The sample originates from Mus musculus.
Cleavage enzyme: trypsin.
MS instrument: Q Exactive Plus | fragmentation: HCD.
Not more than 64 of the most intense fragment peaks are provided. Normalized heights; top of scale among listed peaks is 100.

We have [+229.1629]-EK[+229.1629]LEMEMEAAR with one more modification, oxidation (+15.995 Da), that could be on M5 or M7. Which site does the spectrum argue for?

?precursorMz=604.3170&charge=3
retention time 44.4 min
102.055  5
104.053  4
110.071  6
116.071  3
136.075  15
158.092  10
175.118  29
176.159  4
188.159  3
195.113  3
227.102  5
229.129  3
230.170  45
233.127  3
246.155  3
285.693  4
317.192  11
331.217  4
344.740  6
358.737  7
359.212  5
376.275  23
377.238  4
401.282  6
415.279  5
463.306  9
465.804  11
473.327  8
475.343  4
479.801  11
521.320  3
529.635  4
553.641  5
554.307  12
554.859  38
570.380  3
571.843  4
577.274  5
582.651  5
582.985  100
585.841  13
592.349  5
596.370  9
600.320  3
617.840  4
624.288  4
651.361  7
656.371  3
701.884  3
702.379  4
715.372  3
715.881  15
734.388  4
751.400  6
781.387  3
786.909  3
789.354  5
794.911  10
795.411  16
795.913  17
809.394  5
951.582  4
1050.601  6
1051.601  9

With the modification at M5, the peptide reads [+229.1629]-EK[+229.1629]LEM[+15.9949]EMEAAR. M5 fits y5 at 577.274 and b6^2+ at 617.840; the alternative, M7, fails to.

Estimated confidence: 0.99
What each peak is: imm E at 102.055 | imm M at 104.053 | y1-17 at 158.092 | y1 at 175.118 | y2-17 at 229.129 | cleaved tag at 230.170 | y2 at 246.155 | y3 at 317.192 | a1 at 331.217 | b2^2+ at 358.737 | b1 at 359.212 | b3^2+ at 415.279 | b4^2+ at 479.801 | y5 at 577.274 | precursor-64^3+ at 582.985 | b6^2+ at 617.840 | y7-64 at 789.354